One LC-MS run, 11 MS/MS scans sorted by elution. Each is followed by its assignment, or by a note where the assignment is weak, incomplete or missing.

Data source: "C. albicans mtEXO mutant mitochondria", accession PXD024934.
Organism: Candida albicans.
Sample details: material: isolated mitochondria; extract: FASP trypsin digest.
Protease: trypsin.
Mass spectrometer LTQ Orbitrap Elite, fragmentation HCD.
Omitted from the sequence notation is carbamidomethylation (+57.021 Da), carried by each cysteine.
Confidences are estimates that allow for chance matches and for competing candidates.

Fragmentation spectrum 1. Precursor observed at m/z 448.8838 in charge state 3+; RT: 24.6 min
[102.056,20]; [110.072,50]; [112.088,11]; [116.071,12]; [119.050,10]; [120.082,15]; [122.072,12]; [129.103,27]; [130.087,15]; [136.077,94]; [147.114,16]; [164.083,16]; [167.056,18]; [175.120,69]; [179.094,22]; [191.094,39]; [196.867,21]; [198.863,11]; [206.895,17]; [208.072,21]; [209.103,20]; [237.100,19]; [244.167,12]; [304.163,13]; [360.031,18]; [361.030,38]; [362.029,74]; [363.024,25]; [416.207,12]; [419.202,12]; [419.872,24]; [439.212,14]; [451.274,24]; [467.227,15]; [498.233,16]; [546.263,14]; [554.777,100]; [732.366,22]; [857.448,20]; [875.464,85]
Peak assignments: none
Candidates: no reliable match

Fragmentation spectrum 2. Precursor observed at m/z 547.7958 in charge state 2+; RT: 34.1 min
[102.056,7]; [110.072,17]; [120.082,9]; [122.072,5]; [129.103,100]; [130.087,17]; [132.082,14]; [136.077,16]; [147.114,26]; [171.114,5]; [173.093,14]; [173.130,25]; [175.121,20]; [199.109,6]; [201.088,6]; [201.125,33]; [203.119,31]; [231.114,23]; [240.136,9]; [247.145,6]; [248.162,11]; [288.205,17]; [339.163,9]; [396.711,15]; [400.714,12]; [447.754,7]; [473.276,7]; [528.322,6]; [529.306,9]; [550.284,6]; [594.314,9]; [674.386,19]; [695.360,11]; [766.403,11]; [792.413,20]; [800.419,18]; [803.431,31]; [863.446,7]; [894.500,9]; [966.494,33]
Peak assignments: 175.121 [y1], 288.205 [y2], 674.386 [y6], 803.431 [y7], 966.494 [y8], 102.056 [immonium E], 136.077 [immonium Y]
Candidates:
1) KYESAVEIR - highly likely, 90%
Modifications: none
Chemical formula: C48H79N13O16
Bonds covered: 5 of 8
Taxon: Candida albicans
Residues whose order the peaks leave open: S4-E7

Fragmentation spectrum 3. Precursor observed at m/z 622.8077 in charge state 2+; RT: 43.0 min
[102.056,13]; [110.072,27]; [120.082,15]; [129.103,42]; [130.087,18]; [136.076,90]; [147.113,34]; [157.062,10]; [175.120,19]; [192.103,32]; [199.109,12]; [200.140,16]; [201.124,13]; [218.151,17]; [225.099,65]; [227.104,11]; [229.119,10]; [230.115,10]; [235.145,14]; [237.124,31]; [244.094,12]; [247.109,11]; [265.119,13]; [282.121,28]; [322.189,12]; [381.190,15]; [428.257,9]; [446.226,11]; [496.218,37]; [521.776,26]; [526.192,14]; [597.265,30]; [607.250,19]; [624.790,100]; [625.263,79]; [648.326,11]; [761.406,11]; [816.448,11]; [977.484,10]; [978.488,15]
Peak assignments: 147.113 [y1], 218.151 [y2], 816.448 [y7], 521.776 [y9(2+)], 129.103 [y1-H2O], 130.087 [y1-NH3], 200.140 [y2-H2O], 201.124 [y2-NH3], 102.056 [immonium E]
Candidates:
1) SDPENEELIAK - highly likely, 85%
Modifications: none
Chemical formula: C52H85N13O22
Bonds covered: 4 of 10
Taxon: Candida albicans
Residues whose order the peaks leave open: S1-D2, P3-E4, N5-I9

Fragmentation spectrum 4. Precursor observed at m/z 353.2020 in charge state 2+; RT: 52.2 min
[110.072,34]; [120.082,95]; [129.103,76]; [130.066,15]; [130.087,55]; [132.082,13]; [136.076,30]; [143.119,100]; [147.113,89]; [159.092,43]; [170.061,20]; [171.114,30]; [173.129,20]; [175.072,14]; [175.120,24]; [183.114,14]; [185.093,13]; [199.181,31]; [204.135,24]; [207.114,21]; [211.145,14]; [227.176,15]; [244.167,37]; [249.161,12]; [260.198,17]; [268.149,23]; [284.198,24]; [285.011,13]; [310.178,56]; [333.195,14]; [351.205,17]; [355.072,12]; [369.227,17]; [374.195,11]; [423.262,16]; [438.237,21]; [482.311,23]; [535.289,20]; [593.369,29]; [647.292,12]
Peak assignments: 147.113 [y1], 204.135 [y2], 351.205 [y3], 438.237 [y4], 535.289 [y5], 268.149 [y5(2+)], 171.114 [b2], 129.103 [y1-H2O], 130.087 [y1-NH3], 333.195 [y3-H2O], 143.119 [a2], 185.093 [internal PS], 211.145 [internal LP], 120.082 [immonium F]
Candidates:
1) GLPSFGK - more likely than not, 80%

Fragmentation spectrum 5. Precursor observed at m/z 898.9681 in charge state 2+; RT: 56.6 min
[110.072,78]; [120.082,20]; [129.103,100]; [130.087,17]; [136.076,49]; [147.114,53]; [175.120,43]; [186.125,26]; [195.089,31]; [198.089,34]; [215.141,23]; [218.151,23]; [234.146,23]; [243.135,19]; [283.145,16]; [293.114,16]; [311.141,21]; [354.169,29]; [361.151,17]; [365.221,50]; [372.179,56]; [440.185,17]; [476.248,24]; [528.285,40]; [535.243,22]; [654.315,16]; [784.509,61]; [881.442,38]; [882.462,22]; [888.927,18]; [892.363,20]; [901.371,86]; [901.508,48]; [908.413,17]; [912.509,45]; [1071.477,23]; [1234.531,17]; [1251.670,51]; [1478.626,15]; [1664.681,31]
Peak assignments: none
Candidates: no peptide assigned

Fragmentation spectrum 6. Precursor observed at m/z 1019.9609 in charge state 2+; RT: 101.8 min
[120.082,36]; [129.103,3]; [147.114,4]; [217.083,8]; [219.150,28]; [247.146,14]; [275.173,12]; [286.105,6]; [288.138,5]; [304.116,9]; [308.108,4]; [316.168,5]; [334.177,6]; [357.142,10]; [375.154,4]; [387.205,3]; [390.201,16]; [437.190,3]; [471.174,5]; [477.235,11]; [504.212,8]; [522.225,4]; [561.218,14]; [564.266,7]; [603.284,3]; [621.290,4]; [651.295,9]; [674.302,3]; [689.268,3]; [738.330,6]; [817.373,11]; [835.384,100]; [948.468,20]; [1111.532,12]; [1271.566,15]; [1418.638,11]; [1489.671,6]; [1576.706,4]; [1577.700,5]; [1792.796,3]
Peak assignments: none
Candidates: no reliable match

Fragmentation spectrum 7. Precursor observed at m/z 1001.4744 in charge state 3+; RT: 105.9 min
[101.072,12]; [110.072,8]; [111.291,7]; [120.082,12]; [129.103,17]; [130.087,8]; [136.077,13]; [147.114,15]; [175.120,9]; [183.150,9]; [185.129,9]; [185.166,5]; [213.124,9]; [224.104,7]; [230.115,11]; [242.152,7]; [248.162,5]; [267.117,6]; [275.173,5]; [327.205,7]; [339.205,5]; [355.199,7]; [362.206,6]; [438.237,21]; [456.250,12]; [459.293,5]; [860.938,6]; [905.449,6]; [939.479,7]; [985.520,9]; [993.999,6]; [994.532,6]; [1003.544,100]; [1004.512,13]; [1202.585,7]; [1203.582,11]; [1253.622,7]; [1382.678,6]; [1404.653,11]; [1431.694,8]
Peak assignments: 147.114 [y1], 275.173 [y2], 459.293 [y4], 905.449 [y8], 456.250 [b4], 129.103 [y1-H2O], 130.087 [y1-NH3], 438.237 [b4-H2O], 101.072 [immonium Q], 110.072 [immonium H]
Candidates:
1) VDIQLTTHDSDNSVTQDDLDMAEAIQK - about even, 60%

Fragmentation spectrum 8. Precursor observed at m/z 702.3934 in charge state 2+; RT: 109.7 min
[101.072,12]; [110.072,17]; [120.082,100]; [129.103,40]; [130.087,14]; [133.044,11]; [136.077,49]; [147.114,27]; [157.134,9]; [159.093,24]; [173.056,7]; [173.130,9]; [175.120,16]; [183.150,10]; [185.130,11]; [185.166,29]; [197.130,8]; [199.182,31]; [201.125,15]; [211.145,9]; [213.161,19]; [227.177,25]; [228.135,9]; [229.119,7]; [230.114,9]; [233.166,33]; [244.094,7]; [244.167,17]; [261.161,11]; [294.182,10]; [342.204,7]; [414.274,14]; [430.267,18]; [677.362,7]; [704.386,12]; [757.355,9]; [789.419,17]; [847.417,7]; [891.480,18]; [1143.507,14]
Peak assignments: 147.114 [y1], 244.167 [y2], 891.480 [y8], 227.177 [b2], 129.103 [y1-H2O], 130.087 [y1-NH3], 199.182 [a2], 120.082 [immonium F]
Candidates:
1) ILANTPFANFAPK - about even, 55%

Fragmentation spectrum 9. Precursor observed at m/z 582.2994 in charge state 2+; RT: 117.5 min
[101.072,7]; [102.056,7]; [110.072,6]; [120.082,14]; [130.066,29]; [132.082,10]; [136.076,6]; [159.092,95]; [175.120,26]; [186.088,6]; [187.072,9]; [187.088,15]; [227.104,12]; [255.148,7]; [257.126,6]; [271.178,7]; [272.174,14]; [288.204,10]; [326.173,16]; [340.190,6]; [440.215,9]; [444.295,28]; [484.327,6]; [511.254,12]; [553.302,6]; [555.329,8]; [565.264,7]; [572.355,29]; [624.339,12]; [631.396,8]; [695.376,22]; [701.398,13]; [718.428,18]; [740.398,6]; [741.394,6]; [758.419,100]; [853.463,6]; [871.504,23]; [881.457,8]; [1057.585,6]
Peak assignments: none
Candidates: no peptide assigned

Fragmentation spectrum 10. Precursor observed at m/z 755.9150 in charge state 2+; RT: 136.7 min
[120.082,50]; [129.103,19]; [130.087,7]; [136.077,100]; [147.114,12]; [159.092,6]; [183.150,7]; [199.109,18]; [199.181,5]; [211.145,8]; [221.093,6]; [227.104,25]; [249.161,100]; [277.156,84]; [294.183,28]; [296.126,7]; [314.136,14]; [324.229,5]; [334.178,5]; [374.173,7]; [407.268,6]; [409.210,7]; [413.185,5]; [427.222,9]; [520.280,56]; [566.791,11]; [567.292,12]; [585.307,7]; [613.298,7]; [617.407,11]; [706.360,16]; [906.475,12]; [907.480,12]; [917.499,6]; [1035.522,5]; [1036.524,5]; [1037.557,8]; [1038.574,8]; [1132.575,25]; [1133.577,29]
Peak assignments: 147.114 [y1], 917.499 [y8], 221.093 [b2], 334.178 [b3], 129.103 [y1-H2O], 130.087 [y1-NH3], 120.082 [immonium F], 136.077 [immonium Y]
Candidates:
1) YGLFIIDSENVLK - about even, 50%

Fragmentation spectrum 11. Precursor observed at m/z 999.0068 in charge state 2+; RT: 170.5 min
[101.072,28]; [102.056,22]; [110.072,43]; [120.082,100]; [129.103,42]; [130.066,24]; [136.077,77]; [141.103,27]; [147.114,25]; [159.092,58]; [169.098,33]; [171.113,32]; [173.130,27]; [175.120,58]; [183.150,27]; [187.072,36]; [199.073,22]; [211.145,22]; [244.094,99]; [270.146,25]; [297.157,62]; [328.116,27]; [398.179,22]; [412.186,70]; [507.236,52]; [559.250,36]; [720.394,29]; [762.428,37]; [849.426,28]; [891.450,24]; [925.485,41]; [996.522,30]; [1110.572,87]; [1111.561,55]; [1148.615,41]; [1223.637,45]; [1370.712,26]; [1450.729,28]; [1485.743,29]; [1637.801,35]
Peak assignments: none
Candidates: unknown